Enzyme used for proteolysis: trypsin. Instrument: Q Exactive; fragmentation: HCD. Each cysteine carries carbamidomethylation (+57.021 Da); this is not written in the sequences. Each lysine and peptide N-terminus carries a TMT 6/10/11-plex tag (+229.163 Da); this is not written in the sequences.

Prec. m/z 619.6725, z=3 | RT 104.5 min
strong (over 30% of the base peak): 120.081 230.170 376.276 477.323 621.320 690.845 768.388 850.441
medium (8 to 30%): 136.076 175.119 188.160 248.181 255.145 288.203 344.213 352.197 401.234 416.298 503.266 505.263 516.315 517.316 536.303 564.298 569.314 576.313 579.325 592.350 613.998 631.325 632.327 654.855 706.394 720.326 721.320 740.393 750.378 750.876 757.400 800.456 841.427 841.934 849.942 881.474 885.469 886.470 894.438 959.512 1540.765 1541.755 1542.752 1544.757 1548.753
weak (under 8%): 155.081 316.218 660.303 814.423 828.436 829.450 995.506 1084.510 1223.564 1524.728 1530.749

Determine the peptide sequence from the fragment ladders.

Precursor m/z 619.6725, charge 3+, neutral mass 1855.996 Da.

y fragments, read from the C-terminus, starting with one water and one proton (19.018):
y1 376.276: +357.258 = K(+229.16)
y2 477.323: +101.047 = T
y3 592.350: +115.027 = D
y4 706.394: +114.044 = N
MH+ minus the last y ion: 1150.61 = a gap, not read here

b series, read from the N-terminus, starting from a proton (1.007):
b1 344.213: +343.206 = N with the terminal +229.16
b2 401.234: +57.021 = G
b3 564.298: +163.064 = Y
b4 621.320: +57.022 = G
b5 768.388: +147.068 = F
b6 881.474: +113.086 = L/I
b7 995.506: +114.032 = N

The complement of y 706.394 lies 156.11 from b 995.506: R

Calculated mass 1855.995 Da; matched peptide NGYGFINRNDTK. The steps do not tell L from I, so the letters chosen there are not shown by the ladders.

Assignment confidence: 0.99
Ions assigned:
y1: 376.28
y2: 477.32
y3: 592.35
y4: 706.39
y11++: 757.40
b1: 344.21
b2: 401.23
b3: 564.30
b4: 621.32
b5: 768.39
b6: 881.47
b7: 995.51
b8++: 576.31
b10++: 690.85
y6-NH3: 959.51
b5-H2O: 750.38
a1: 316.22
a3: 536.30
a5: 740.39
precursor-NH3+++: 614.00
imm F: 120.08
imm Y: 136.08
cleaved tag: 230.17